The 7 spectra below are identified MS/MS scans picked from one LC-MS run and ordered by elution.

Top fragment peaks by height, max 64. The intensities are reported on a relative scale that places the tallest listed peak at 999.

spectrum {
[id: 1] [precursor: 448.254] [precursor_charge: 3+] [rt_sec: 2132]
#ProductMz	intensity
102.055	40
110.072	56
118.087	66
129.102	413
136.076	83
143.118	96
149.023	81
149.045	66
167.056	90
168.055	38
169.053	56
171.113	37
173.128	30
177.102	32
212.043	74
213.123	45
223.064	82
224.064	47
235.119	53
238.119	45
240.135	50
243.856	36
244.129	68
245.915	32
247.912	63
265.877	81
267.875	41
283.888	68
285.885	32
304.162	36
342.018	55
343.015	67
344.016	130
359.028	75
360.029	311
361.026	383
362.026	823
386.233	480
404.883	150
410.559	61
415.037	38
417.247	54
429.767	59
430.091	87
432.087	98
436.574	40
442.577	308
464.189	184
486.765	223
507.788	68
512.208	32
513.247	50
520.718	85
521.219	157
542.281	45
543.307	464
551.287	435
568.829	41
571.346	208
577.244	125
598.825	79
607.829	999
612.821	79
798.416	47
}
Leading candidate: KEAAQLREERL
Estimated confidence: 0.90
Identified fragments: y3 at 417.247, y8²⁺ at 507.788, y9²⁺ at 543.307, y10²⁺ at 607.829, y10-H2O²⁺ at 598.825, b2-H2O at 240.135, prec-NH3³⁺ at 442.577, immonium E at 102.055

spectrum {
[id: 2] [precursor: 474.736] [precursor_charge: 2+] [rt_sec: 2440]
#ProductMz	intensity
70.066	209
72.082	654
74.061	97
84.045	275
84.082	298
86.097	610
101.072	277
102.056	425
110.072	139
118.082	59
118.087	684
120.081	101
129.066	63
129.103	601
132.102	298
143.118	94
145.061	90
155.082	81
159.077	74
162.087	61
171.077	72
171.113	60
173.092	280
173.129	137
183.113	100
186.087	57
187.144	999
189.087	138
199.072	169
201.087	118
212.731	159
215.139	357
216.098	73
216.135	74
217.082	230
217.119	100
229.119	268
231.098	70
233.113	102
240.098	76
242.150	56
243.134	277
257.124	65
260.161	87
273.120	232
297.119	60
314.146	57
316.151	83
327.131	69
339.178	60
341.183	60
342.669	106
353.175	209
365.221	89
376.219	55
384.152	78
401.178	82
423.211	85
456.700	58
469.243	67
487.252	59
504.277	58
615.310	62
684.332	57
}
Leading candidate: TLSGQQSEV
Estimated confidence: 0.98
Identified fragments: y1 at 118.087, b2 at 215.139, b5 at 487.252, b6 at 615.310, y2-H2O at 229.119, y3-H2O at 316.151, b4-H2O at 341.183, b5-H2O at 469.243, b7-H2O at 684.332, a1 at 74.061, a2 at 187.144, int(SGQ) at 273.120, int(GQQ) at 314.146, int(SGQQ) at 401.178, immonium V at 72.082, immonium E-H2O at 84.045, immonium L/I at 86.097, immonium Q at 101.072, immonium E at 102.056

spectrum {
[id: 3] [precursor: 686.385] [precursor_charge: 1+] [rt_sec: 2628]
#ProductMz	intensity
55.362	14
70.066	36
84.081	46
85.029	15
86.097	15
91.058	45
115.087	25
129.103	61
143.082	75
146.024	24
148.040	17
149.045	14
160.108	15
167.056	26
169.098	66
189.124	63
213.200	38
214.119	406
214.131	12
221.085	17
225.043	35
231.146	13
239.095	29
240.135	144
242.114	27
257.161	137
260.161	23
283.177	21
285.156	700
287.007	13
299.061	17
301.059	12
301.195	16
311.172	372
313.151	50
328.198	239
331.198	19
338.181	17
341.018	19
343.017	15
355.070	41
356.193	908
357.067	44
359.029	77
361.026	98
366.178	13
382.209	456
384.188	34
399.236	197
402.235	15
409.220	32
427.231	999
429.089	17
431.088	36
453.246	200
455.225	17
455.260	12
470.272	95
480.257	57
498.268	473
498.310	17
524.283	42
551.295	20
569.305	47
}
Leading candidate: AAAAAAAAV
Estimated confidence: 0.90
Could also be: AAAAAAAVA, probability 0.05
The evidence is split between these peptides.
Identified fragments (first sequence): y2 at 189.124, y3 at 260.161, y4 at 331.198, y5 at 402.235, b2 at 143.082, b3 at 214.119, b4 at 285.156, b5 at 356.193, b6 at 427.231, b7 at 498.268, b8 at 569.305, b5-H2O at 338.181, b6-H2O at 409.220, b7-H2O at 480.257, b8-H2O at 551.295, a2 at 115.087, a4 at 257.161, a5 at 328.198, a6 at 399.236, a7 at 470.272

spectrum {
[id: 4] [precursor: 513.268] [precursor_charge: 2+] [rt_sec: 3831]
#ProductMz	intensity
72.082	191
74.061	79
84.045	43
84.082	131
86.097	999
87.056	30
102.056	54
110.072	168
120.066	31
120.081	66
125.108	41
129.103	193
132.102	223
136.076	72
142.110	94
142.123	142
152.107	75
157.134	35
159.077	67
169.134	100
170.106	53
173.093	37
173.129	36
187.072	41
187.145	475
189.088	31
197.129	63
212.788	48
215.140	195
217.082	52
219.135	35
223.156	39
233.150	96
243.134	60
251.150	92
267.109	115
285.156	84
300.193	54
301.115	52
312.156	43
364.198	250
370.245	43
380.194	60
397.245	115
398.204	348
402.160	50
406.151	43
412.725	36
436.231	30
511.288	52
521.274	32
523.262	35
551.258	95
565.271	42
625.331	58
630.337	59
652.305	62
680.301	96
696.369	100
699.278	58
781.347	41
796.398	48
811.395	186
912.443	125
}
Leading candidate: LTDANIHEL
Estimated confidence: 0.99
Identified fragments: y1 at 132.102, y3 at 398.204, y4 at 511.288, y5 at 625.331, y6 at 696.369, y7 at 811.395, y8 at 912.443, b2 at 215.140, y2-H2O at 243.134, y3-H2O at 380.194, b2-H2O at 197.129, b3-H2O at 312.156, a2 at 187.145, int(DA-CO) at 159.077, int(DA) at 187.072, int(TD-CO) at 189.088, int(TD) at 217.082, int(IH-CO) at 223.156, int(IH) at 251.150, int(HE) at 267.109, int(DAN) at 301.115, int(TDAN) at 402.160, int(ANIH) at 436.231, immonium T at 74.061, immonium E-H2O at 84.045, immonium L/I at 86.097, immonium N at 87.056, immonium E at 102.056, immonium H at 110.072

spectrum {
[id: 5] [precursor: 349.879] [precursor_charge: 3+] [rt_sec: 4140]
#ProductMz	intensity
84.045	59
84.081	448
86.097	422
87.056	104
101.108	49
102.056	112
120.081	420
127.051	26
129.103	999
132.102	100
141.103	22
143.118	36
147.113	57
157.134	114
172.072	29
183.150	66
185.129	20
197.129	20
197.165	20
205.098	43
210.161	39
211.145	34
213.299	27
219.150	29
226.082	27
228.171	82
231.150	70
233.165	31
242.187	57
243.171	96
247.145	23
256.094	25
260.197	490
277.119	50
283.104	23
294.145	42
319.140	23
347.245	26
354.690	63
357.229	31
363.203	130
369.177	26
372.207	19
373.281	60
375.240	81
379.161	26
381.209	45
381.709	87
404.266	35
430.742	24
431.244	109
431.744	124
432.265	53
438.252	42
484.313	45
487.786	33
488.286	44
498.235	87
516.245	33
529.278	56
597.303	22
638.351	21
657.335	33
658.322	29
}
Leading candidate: KVFGNEIKL
Estimated confidence: 0.99
Identified fragments: y1 at 132.102, y2 at 260.197, y3 at 373.281, b2 at 228.171, b3 at 375.240, b4 at 432.265, y2-H2O at 242.187, y2-NH3 at 243.171, y4-H2O at 484.313, b2-H2O at 210.161, b2-NH3 at 211.145, b3-H2O at 357.229, b5-NH3 at 529.278, b6-H2O at 657.335, b6-NH3 at 658.322, a1 at 101.108, a3 at 347.245, a4 at 404.266, int(FGN) at 319.140, immonium E-H2O at 84.045, immonium K-NH3 at 84.081, immonium L/I at 86.097, immonium N at 87.056, immonium E at 102.056, immonium F at 120.081

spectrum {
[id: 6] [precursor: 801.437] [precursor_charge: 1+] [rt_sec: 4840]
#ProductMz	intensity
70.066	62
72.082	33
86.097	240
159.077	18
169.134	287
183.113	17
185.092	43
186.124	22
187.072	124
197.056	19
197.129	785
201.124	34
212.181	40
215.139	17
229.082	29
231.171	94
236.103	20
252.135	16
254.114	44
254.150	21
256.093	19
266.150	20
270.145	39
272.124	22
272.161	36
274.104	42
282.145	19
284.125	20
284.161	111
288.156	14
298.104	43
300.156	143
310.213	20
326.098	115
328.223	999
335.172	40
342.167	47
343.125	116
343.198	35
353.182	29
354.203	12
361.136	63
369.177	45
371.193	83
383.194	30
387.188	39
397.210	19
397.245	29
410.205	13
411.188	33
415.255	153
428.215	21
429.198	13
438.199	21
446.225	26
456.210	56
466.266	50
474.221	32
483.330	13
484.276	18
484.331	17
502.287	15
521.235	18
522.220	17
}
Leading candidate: GEISSPVI
Estimated confidence: 0.90
Identified fragments: y2 at 231.171, y3 at 328.223, y4 at 415.255, y5 at 502.287, b2 at 187.072, b3 at 300.156, b4 at 387.188, b5 at 474.221, y3-H2O at 310.213, y4-H2O at 397.245, y5-H2O at 484.276, b4-H2O at 369.177, b5-H2O at 456.210, a2 at 159.077, a3 at 272.161, a5 at 446.225, int(PV-CO) at 169.134, int(IS-H2O) at 183.113, int(SP) at 185.092, int(PV) at 197.129, int(IS) at 201.124, int(SSP-H2O) at 254.114, int(SPV-H2O) at 266.150, int(ISS-H2O) at 270.145, int(SSP) at 272.124, int(SPV) at 284.161, int(ISS) at 288.156, int(SSPV) at 371.193, immonium P at 70.066, immonium V at 72.082, immonium L/I at 86.097

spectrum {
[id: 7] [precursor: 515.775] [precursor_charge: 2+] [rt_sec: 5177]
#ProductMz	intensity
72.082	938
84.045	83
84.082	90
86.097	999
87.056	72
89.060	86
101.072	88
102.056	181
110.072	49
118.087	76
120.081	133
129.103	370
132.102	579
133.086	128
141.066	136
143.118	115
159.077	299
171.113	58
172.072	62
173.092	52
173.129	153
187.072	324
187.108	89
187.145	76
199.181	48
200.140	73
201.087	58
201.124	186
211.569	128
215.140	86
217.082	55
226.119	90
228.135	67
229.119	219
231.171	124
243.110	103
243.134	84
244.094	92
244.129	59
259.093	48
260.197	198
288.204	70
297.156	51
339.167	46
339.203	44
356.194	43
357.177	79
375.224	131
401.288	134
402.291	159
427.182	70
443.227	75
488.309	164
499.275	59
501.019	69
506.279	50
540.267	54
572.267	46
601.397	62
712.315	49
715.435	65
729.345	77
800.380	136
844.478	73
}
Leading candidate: GEENILDKL
Estimated confidence: 0.99
Identified fragments: y1 at 132.102, y2 at 260.197, y3 at 375.224, y4 at 488.309, y5 at 601.397, y6 at 715.435, y7 at 844.478, b2 at 187.072, a2 at 159.077, int(ENI-H2O) at 339.167, int(ENI) at 357.177, immonium E-H2O at 84.045, immonium K-NH3 at 84.082, immonium L/I at 86.097, immonium N at 87.056, immonium E at 102.056

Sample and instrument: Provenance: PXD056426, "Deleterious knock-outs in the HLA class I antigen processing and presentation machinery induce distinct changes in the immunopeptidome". Material from Homo sapiens was analysed. Sample details: strain: HAP1; material: cultured cells; extract: HLA class I immunopeptides (W6/32 immunoprecipitation). Digestion: none; peptides measured without protease treatment. Acquisition details: instrument Q Exactive HF, fragmentation HCD.